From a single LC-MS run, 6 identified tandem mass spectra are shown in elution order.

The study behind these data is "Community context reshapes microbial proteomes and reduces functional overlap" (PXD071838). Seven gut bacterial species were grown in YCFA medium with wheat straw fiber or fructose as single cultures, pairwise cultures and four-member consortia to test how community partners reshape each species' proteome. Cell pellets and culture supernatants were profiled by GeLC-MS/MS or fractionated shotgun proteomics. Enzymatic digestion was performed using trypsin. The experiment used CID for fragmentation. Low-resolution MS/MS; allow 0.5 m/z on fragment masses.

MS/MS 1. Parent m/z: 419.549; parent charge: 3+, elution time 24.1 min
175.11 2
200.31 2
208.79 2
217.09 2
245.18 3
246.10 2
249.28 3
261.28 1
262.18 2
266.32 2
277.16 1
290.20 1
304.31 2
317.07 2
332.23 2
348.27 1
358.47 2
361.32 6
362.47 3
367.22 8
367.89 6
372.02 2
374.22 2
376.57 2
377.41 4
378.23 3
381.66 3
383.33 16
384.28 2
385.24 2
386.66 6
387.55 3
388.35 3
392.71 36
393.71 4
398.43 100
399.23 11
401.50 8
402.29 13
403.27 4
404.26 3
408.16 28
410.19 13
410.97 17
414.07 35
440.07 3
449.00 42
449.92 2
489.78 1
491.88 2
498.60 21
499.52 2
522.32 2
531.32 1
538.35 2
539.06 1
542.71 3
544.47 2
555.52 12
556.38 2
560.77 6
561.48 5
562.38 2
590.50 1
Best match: M[Oxidation]NVYTTDKIR
Confidence in the match: almost certain
Identified fragments:
175.11 2 y1
200.31 2 unassigned
208.79 2 unassigned
217.09 2 unassigned
245.18 3 unassigned
246.10 2 unassigned
249.28 3 unassigned
261.28 1 unassigned
262.18 2 b2
266.32 2 unassigned
277.16 1 unassigned
290.20 1 unassigned
304.31 2 unassigned
317.07 2 unassigned
332.23 2 unassigned
348.27 1 unassigned
358.47 2 unassigned
361.32 6 unassigned
362.47 3 unassigned
367.22 8 y6(2+)
367.89 6 unassigned
372.02 2 unassigned
374.22 2 unassigned
376.57 2 unassigned
377.41 4 unassigned
378.23 3 unassigned
381.66 3 unassigned
383.33 16 unassigned
384.28 2 unassigned
385.24 2 unassigned
386.66 6 unassigned
387.55 3 unassigned
388.35 3 unassigned
392.71 36 unassigned
393.71 4 unassigned
398.43 100 y3-H2O
399.23 11 unassigned
401.50 8 unassigned
402.29 13 unassigned
403.27 4 unassigned
404.26 3 unassigned
408.16 28 unassigned
410.19 13 unassigned
410.97 17 unassigned
414.07 35 unassigned
440.07 3 unassigned
449.00 42 y7(2+)
449.92 2 unassigned
489.78 1 unassigned
491.88 2 unassigned
498.60 21 y8(2+)
499.52 2 unassigned
522.32 2 unassigned
531.32 1 unassigned
538.35 2 unassigned
539.06 1 unassigned
542.71 3 unassigned
544.47 2 unassigned
555.52 12 y9(2+)
556.38 2 unassigned
560.77 6 unassigned
561.48 5 unassigned
562.38 2 unassigned
590.50 1 unassigned

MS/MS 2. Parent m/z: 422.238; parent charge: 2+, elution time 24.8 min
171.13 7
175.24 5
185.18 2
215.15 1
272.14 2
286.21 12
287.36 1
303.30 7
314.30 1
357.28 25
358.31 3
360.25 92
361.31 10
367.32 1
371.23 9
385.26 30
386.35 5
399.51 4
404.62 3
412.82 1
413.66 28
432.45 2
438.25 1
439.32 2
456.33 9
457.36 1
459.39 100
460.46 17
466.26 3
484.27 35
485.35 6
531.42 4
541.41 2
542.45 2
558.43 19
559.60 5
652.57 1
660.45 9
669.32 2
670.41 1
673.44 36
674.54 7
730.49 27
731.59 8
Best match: IGDVVGQR
Confidence in the match: almost certain
Identified fragments:
171.13 7 b2
175.24 5 y1
185.18 2 unassigned
215.15 1 unassigned
272.14 2 unassigned
286.21 12 b3
287.36 1 unassigned
303.30 7 y2
314.30 1 unassigned
357.28 25 unassigned
358.31 3 unassigned
360.25 92 y3
361.31 10 y3 M+1
367.32 1 unassigned
371.23 9 unassigned
385.26 30 b4
386.35 5 b4 M+1
399.51 4 unassigned
404.62 3 unassigned
412.82 1 unassigned
413.66 28 unassigned
432.45 2 unassigned
438.25 1 unassigned
439.32 2 unassigned
456.33 9 a5
457.36 1 unassigned
459.39 100 y4
460.46 17 y4 M+1
466.26 3 b5-H2O
484.27 35 b5
485.35 6 b5 M+1
531.42 4 unassigned
541.41 2 unassigned
542.45 2 unassigned
558.43 19 y5
559.60 5 y5 M+1
652.57 1 unassigned
660.45 9 unassigned
669.32 2 b7
670.41 1 b7 M+1
673.44 36 y6
674.54 7 y6 M+1
730.49 27 y7
731.59 8 y7 M+1

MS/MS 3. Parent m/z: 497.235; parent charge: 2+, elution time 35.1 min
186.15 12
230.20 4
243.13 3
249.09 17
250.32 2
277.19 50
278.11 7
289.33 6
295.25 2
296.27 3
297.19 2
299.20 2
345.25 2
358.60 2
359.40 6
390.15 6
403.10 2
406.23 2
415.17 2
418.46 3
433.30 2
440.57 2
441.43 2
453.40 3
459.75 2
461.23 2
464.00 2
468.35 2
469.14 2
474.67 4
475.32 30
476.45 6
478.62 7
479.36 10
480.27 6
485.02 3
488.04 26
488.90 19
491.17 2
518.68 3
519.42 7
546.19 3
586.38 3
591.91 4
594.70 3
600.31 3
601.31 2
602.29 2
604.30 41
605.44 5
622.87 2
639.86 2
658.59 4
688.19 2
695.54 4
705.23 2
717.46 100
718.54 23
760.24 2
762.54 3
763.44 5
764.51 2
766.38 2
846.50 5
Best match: FEIEGENR
Confidence in the match: almost certain
Identified fragments:
186.15 12 unassigned
230.20 4 unassigned
243.13 3 unassigned
249.09 17 a2
250.32 2 unassigned
277.19 50 b2
278.11 7 unassigned
289.33 6 y2
295.25 2 unassigned
296.27 3 unassigned
297.19 2 unassigned
299.20 2 unassigned
345.25 2 unassigned
358.60 2 unassigned
359.40 6 unassigned
390.15 6 unassigned
403.10 2 unassigned
406.23 2 unassigned
415.17 2 unassigned
418.46 3 unassigned
433.30 2 unassigned
440.57 2 unassigned
441.43 2 unassigned
453.40 3 unassigned
459.75 2 unassigned
461.23 2 unassigned
464.00 2 unassigned
468.35 2 unassigned
469.14 2 unassigned
474.67 4 unassigned
475.32 30 y4
476.45 6 y4 M+1
478.62 7 unassigned
479.36 10 unassigned
480.27 6 unassigned
485.02 3 unassigned
488.04 26 p-H2O(2+)
488.90 19 unassigned
491.17 2 unassigned
518.68 3 unassigned
519.42 7 b4
546.19 3 unassigned
586.38 3 y5-H2O
591.91 4 unassigned
594.70 3 unassigned
600.31 3 unassigned
601.31 2 unassigned
602.29 2 unassigned
604.30 41 y5
605.44 5 y5 M+1
622.87 2 unassigned
639.86 2 unassigned
658.59 4 unassigned
688.19 2 unassigned
695.54 4 unassigned
705.23 2 unassigned
717.46 100 y6
718.54 23 y6 M+1
760.24 2 unassigned
762.54 3 unassigned
763.44 5 unassigned
764.51 2 unassigned
766.38 2 unassigned
846.50 5 y7

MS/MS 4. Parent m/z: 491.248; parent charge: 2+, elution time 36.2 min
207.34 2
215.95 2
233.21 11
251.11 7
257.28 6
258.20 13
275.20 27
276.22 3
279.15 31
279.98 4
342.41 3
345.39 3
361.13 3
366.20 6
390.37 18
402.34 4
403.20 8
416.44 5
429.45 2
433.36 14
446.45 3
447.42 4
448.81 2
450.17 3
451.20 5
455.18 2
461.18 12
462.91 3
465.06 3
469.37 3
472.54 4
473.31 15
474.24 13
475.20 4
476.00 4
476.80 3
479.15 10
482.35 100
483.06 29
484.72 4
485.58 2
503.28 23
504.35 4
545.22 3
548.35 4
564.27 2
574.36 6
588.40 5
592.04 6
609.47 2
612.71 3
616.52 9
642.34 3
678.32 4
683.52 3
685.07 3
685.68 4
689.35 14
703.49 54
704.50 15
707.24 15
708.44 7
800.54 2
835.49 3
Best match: YDSIIDQK
Confidence in the match: almost certain
Identified fragments:
207.34 2 unassigned
215.95 2 unassigned
233.21 11 unassigned
251.11 7 a2
257.28 6 y2-H2O
258.20 13 y2-NH3
275.20 27 y2
276.22 3 unassigned
279.15 31 b2
279.98 4 unassigned
342.41 3 unassigned
345.39 3 unassigned
361.13 3 unassigned
366.20 6 b3
390.37 18 y3
402.34 4 unassigned
403.20 8 unassigned
416.44 5 unassigned
429.45 2 unassigned
433.36 14 unassigned
446.45 3 unassigned
447.42 4 unassigned
448.81 2 unassigned
450.17 3 unassigned
451.20 5 unassigned
455.18 2 unassigned
461.18 12 b4-H2O
462.91 3 unassigned
465.06 3 unassigned
469.37 3 unassigned
472.54 4 unassigned
473.31 15 unassigned
474.24 13 unassigned
475.20 4 unassigned
476.00 4 unassigned
476.80 3 unassigned
479.15 10 b4
482.35 100 p-H2O(2+)
483.06 29 unassigned
484.72 4 unassigned
485.58 2 unassigned
503.28 23 y4
504.35 4 y4 M+1
545.22 3 unassigned
548.35 4 unassigned
564.27 2 unassigned
574.36 6 b5-H2O
588.40 5 unassigned
592.04 6 unassigned
609.47 2 unassigned
612.71 3 unassigned
616.52 9 y5
642.34 3 unassigned
678.32 4 unassigned
683.52 3 unassigned
685.07 3 unassigned
685.68 4 unassigned
689.35 14 b6-H2O
703.49 54 y6
704.50 15 y6 M+1
707.24 15 b6
708.44 7 b6 M+1
800.54 2 y7-H2O
835.49 3 b7

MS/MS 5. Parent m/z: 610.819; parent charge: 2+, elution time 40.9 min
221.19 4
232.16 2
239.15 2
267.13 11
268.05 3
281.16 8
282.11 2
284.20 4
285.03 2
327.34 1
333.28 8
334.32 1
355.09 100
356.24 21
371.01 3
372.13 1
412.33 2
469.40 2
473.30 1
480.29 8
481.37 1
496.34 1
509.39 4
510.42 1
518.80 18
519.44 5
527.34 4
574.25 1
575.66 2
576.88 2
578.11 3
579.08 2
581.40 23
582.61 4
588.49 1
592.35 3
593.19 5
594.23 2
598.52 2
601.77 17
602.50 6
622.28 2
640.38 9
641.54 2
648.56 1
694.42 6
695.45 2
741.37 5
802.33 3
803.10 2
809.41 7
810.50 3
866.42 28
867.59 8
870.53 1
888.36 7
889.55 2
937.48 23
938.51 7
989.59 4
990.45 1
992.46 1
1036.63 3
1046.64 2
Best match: ALVAGDITM[Oxidation]TGR
Confidence in the match: almost certain
Identified fragments:
221.19 4 unassigned
232.16 2 y2
239.15 2 unassigned
267.13 11 unassigned
268.05 3 unassigned
281.16 8 unassigned
282.11 2 unassigned
284.20 4 b3
285.03 2 unassigned
327.34 1 unassigned
333.28 8 y3
334.32 1 unassigned
355.09 100 b4
356.24 21 b4 M+1
371.01 3 unassigned
372.13 1 unassigned
412.33 2 b5
469.40 2 y9(2+)
473.30 1 unassigned
480.29 8 y4
481.37 1 y4 M+1
496.34 1 unassigned
509.39 4 b6-H2O
510.42 1 b6-H2O M+1
518.80 18 y10(2+)
519.44 5 unassigned
527.34 4 b6
574.25 1 unassigned
575.66 2 unassigned
576.88 2 unassigned
578.11 3 unassigned
579.08 2 unassigned
581.40 23 y5
582.61 4 unassigned
588.49 1 unassigned
592.35 3 unassigned
593.19 5 unassigned
594.23 2 unassigned
598.52 2 unassigned
601.77 17 p-H2O(2+)
602.50 6 unassigned
622.28 2 unassigned
640.38 9 b7
641.54 2 b7 M+1
648.56 1 unassigned
694.42 6 y6
695.45 2 y6 M+1
741.37 5 b8
802.33 3 unassigned
803.10 2 unassigned
809.41 7 y7
810.50 3 y7 M+1
866.42 28 y8
867.59 8 y8 M+1
870.53 1 unassigned
888.36 7 b9
889.55 2 b9 M+1
937.48 23 y9
938.51 7 y9 M+1
989.59 4 b10
990.45 1 b10 M+1
992.46 1 unassigned
1036.63 3 y10
1046.64 2 unassigned

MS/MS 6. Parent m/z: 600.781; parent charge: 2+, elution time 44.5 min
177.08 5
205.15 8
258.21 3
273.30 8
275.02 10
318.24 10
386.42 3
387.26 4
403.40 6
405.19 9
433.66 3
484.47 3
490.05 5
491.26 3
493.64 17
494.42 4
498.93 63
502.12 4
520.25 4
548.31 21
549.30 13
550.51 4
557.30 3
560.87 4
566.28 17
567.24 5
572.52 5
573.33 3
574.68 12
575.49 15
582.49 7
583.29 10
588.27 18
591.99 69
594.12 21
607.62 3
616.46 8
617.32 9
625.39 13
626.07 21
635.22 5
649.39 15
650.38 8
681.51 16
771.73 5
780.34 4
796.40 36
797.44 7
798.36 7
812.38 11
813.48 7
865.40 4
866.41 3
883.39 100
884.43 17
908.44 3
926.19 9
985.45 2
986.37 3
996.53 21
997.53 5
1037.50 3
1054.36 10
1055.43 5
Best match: GFLSDDYQQK
Confidence in the match: almost certain
Identified fragments:
177.08 5 a2
205.15 8 b2
258.21 3 y2-NH3
273.30 8 unassigned
275.02 10 y2
318.24 10 b3
386.42 3 unassigned
387.26 4 b4-H2O
403.40 6 y3
405.19 9 b4
433.66 3 unassigned
484.47 3 unassigned
490.05 5 unassigned
491.26 3 unassigned
493.64 17 unassigned
494.42 4 unassigned
498.93 63 y8(2+)
502.12 4 b5-H2O
520.25 4 b5
548.31 21 y4-H2O
549.30 13 unassigned
550.51 4 unassigned
557.30 3 unassigned
560.87 4 unassigned
566.28 17 y4
567.24 5 y4 M+1
572.52 5 y9(2+)
573.33 3 unassigned
574.68 12 unassigned
575.49 15 unassigned
582.49 7 unassigned
583.29 10 unassigned
588.27 18 unassigned
591.99 69 p-H2O(2+)
594.12 21 unassigned
607.62 3 unassigned
616.46 8 unassigned
617.32 9 b6-H2O
625.39 13 unassigned
626.07 21 unassigned
635.22 5 b6
649.39 15 unassigned
650.38 8 unassigned
681.51 16 y5
771.73 5 unassigned
780.34 4 b7-H2O
796.40 36 y6
797.44 7 y6 M+1
798.36 7 unassigned
812.38 11 unassigned
813.48 7 unassigned
865.40 4 y7-H2O
866.41 3 unassigned
883.39 100 y7
884.43 17 y7 M+1
908.44 3 b8-H2O
926.19 9 b8
985.45 2 unassigned
986.37 3 unassigned
996.53 21 y8
997.53 5 y8 M+1
1037.50 3 b9-NH3
1054.36 10 b9
1055.43 5 b9 M+1